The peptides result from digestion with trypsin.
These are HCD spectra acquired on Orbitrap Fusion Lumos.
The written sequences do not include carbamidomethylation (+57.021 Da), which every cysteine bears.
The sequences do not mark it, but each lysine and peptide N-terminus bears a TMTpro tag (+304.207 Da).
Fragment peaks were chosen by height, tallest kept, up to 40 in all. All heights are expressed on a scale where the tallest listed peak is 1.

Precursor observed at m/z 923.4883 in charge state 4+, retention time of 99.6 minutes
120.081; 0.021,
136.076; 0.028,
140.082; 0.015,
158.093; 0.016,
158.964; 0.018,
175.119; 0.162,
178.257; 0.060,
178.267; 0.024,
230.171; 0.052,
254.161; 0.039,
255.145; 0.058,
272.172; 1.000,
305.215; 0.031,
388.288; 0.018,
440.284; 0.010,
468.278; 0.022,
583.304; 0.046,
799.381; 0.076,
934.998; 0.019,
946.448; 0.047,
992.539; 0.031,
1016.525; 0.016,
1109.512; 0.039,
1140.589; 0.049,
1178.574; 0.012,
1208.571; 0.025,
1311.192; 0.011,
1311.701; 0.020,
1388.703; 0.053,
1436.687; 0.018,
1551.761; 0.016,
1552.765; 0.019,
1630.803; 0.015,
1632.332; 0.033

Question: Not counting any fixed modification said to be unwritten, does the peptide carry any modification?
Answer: No, nothing to report.

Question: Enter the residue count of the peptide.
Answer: The peptide has 25 residues.

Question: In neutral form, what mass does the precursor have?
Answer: Multiplying (m/z − 1.00728) by 4 gives a neutral mass of 3689.924 Da.

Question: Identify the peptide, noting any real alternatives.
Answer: YDTDFYVLDKYPLAVRPFYTMPDPR, probability 0.99

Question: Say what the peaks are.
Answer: 175.119 (y1) | 272.172 (y2) | 468.278 (b1) | 583.304 (b2) | 799.381 (b4) | 946.448 (b5) | 1109.512 (b6) | 1208.571 (b7) | 1436.687 (b9) | 934.998 (b10++) | 1016.525 (b11++) | 992.539 (b19+++) | 1140.589 (b23+++) | 158.093 (y1-NH3) | 254.161 (y2-H2O) | 255.145 (y2-NH3) | 440.284 (a1) | 120.081 (immonium F) | 136.076 (immonium Y) | 305.215 (intact tag)

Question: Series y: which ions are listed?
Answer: y1 and y2.

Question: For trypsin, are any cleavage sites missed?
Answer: The sequence shows 1: after K10.

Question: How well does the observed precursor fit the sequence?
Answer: Since the calculated m/z is 923.4845, the error works out to +4.1 ppm.